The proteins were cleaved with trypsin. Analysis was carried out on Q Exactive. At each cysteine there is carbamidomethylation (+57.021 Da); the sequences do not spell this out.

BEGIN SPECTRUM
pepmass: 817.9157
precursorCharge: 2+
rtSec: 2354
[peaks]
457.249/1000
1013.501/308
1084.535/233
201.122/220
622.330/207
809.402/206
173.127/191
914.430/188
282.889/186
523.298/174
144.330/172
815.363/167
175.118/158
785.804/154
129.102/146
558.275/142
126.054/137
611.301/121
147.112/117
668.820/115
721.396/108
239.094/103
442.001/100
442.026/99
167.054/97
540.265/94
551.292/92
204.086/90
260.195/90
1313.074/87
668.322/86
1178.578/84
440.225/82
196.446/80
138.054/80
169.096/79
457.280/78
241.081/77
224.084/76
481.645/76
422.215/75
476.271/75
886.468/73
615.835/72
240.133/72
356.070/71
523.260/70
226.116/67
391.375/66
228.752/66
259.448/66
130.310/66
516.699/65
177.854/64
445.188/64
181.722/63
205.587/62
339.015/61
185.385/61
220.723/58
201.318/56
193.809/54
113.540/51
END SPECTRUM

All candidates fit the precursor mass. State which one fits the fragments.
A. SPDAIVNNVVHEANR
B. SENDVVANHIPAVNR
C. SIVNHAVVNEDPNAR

Option: C; peptide: SIVNHAVVNEDPNAR. Series b and y, matched ions: 1 for A, 2 for B and 13 for C.

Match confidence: near certain, 99%
Interpreted peaks:
175.118: y1
457.249: y4
815.363: y7
914.430: y8
1013.501: y9
1084.535: y10
611.301: y11(2+)
668.322: y12(2+)
201.122: b2
551.292: b5
622.330: b6
721.396: b7
1178.578: b11
440.225: y4-NH3
173.127: a2
523.298: a5
809.402: parent-NH3(2+)
422.215: internal VNHA
668.820: y12(2+) 13C